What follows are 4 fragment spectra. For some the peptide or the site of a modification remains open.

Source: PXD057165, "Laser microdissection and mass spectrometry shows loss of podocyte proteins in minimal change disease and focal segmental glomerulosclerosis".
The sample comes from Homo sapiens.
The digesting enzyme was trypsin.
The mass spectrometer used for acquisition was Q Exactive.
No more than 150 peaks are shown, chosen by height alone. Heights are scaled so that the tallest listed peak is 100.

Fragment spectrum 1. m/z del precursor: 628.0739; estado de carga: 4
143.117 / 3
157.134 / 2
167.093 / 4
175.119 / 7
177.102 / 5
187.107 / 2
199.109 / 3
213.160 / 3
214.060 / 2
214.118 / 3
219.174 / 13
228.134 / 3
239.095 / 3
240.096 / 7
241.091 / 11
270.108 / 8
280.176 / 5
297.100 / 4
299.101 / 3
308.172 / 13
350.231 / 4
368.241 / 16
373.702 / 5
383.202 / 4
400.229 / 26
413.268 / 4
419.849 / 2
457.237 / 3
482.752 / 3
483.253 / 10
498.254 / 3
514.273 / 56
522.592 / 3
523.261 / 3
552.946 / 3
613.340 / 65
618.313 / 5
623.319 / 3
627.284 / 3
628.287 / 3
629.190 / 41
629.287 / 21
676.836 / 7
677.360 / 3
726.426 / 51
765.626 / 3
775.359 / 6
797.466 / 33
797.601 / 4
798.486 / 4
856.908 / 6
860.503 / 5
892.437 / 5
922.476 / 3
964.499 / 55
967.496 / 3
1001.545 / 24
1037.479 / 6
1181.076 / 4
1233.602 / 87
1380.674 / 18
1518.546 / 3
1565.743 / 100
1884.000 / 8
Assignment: (+57.02)-HLISTHFAPGDFQGFALVNPQR 0.40 / H(+57.02)LISTHFAPGDFQGFALVNPQR 0.35
Annotated peaks under the best match: 167.093 = a1, 175.119 = y1, 213.160 = internal-LV, 214.118 = internal-VN, 270.108 = internal-PGD, 280.176 = a2, 308.172 = b2, 373.702 = b6²⁺, 383.202 = y3-NH3, 400.229 = y3, 482.752 = b8²⁺, 514.273 = y4, 522.592 = b14³⁺, 613.340 = y5, 726.426 = y6, 797.466 = y7, 856.908 = b15²⁺, 892.437 = b16²⁺, 964.499 = b8, 1001.545 = y9, 1233.602 = b11, 1380.674 = b12, 1565.743 = b14

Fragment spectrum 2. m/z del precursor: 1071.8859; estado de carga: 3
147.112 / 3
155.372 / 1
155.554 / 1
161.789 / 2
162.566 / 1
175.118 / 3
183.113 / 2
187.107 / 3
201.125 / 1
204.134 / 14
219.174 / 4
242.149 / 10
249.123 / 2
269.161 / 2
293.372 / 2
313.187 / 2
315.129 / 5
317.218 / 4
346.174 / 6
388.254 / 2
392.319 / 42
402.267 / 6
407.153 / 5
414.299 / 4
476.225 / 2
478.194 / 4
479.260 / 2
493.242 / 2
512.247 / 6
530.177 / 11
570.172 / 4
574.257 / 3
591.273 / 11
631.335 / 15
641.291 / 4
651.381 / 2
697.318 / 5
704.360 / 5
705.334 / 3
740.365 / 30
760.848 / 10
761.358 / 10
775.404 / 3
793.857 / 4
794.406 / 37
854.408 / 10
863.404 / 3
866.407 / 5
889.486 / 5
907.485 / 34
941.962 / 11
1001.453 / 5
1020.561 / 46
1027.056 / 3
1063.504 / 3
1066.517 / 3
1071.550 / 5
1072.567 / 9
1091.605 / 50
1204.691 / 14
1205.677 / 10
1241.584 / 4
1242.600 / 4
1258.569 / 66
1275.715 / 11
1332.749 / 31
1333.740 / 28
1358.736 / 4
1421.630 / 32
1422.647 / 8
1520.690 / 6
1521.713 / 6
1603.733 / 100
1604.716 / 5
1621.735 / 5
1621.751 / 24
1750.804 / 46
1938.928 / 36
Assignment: (+26.02)-NKDQEVNFQEYVTFLGALALIYNEALKG 0.80
Annotated peaks: 183.113 = internal-VT-H2O, 187.107 = y2-NH3, 201.125 = internal-VT, 204.134 = y2, 242.149 = internal-LGA, 249.123 = internal-TF, 269.161 = b2, 313.187 = internal-GALA, 315.129 = internal-NEA, 317.218 = y3, 388.254 = y4, 407.153 = internal-YNE, 478.194 = internal-YNEA, 512.247 = b4, 631.335 = y6, 641.291 = b5, 740.365 = b6, 760.848 = b12²⁺, 794.406 = y7, 854.408 = b7, 889.486 = y8-H2O, 907.485 = y8, 1001.453 = b8, 1020.561 = y9, 1091.605 = y10, 1204.691 = y11, 1258.569 = b10, 1275.715 = y12, 1332.749 = y13, 1421.630 = b11, 1520.690 = b12, 1603.733 = b13-H2O, 1604.716 = b13-NH3, 1621.751 = b13, 1750.804 = b14-H2O, 1938.928 = b16

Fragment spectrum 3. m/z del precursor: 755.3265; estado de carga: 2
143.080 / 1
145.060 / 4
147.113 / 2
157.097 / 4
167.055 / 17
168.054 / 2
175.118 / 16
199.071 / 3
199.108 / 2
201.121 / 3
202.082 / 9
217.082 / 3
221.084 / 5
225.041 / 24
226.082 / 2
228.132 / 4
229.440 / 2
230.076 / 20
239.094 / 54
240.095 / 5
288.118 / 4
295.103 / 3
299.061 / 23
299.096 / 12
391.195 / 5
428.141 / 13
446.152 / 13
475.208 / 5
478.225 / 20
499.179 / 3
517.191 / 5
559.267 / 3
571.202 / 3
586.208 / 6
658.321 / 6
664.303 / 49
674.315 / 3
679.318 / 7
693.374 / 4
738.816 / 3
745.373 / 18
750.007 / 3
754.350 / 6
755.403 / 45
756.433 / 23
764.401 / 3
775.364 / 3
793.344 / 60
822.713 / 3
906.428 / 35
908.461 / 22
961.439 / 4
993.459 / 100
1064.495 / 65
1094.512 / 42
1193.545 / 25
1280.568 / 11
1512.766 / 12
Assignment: (+57.02)-DGSEASLEWSSER 0.60 / D(+57.02)GSEASLEWSSER 0.05
Annotated peaks under the best match: 145.060 = a1, 175.118 = y1, 199.071 = internal-SE-H2O, 201.121 = internal-SL, 202.082 = a2, 217.082 = internal-SE, 230.076 = b2, 288.118 = internal-SEA, 299.096 = b3-H2O, 391.195 = y3, 428.141 = b4-H2O, 446.152 = b4, 478.225 = y4, 499.179 = b5-H2O, 517.191 = b5, 586.208 = b6-H2O, 664.303 = y5, 793.344 = y6, 906.428 = y7, 993.459 = y8, 1064.495 = y9, 1193.545 = y10, 1280.568 = y11

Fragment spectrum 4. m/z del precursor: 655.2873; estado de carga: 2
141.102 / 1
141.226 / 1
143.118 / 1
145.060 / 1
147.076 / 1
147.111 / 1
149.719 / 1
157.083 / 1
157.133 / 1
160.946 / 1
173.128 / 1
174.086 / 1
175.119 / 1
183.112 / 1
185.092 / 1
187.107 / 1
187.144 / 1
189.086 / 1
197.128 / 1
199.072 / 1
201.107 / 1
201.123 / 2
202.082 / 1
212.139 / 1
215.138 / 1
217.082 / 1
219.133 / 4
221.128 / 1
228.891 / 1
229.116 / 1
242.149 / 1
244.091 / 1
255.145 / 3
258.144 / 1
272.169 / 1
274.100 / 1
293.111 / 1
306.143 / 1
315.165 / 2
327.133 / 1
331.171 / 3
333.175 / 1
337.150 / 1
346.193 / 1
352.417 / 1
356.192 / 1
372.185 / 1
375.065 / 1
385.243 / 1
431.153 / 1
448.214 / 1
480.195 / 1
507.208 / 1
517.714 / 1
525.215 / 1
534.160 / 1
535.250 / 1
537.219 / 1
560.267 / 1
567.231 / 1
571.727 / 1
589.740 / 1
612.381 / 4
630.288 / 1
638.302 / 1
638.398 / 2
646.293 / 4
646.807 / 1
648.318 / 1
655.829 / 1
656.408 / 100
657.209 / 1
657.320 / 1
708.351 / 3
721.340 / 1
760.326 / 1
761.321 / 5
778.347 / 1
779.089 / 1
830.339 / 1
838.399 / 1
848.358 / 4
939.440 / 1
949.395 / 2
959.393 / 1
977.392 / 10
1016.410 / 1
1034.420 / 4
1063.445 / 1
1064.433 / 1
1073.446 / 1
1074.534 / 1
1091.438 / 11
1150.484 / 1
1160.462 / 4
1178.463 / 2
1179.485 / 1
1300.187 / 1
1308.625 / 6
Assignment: SSRPSMDSEGGSL 0.99
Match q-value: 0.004; Cleavage: one end was not made by the enzyme
Annotated peaks: 145.060 = internal-GS, 147.076 = a2, 185.092 = internal-PS, 189.086 = internal-SE-CO, 199.072 = internal-SE-H2O, 201.123 = y2-H2O, 202.082 = internal-GGS, 217.082 = internal-SE, 219.133 = y2, 244.091 = internal-EGG, 258.144 = y3-H2O, 274.100 = internal-SEG, 315.165 = y4-H2O, 331.171 = b3, 333.175 = y4, 480.195 = b9-H2O²⁺, 517.714 = b10²⁺, 537.219 = b11-H2O²⁺, 589.740 = b12²⁺, 646.293 = b6, 761.321 = b7, 830.339 = b8-H2O, 848.358 = b8, 949.395 = a9, 959.393 = b9-H2O, 977.392 = b9, 1016.410 = b10-H2O, 1034.420 = b10, 1063.445 = a11, 1073.446 = b11-H2O, 1091.438 = b11, 1160.462 = b12-H2O, 1178.463 = b12